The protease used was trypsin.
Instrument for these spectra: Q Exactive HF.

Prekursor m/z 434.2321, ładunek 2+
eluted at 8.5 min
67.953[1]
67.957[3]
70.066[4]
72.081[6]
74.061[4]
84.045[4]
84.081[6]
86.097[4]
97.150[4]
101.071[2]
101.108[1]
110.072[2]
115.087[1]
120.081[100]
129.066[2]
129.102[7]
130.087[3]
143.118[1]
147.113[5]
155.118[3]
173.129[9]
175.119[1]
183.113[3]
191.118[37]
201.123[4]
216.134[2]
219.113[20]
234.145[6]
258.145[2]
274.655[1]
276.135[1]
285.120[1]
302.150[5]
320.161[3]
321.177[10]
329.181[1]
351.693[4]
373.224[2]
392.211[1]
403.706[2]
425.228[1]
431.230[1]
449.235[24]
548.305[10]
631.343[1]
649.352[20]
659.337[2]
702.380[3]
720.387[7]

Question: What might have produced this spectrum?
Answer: FATVGASSK
Certainty: 0.99

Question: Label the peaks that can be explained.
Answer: 72.08: imm(V), 74.06: imm(T), 84.08: imm(K-NH3), 101.07: int(GA-CO), 101.11: imm(K), 120.08: imm(F), 129.07: int(GA), 129.10: y1-H2O+, 130.09: y1-NH3+, 147.11: y1+, 173.13: int(TV-CO), 183.11: int(TV-H2O), 191.12: a2+, 201.12: int(TV), 216.13: y2-H2O+, 219.11: b2+, 234.15: y2+, 258.15: int(TVG), 274.66: y6++, 302.15: b3-H2O+, 320.16: b3+, 321.18: y3+, 329.18: int(ATVG), 351.69: y8-H2O++, 392.21: y4+, 425.23: precursor-H2O++, 449.24: y5+, 548.31: y6+, 631.34: y7-H2O+, 649.35: y7+, 702.38: y8-H2O+, 720.39: y8+

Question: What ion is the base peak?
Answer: The ion imm(F) accounts for m/z 120.081: the immonium ion of phenylalanine.

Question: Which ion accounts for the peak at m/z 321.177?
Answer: The identity of the m/z 321.177 peak is y3+: the last 3 residues (SSK), charge 1+.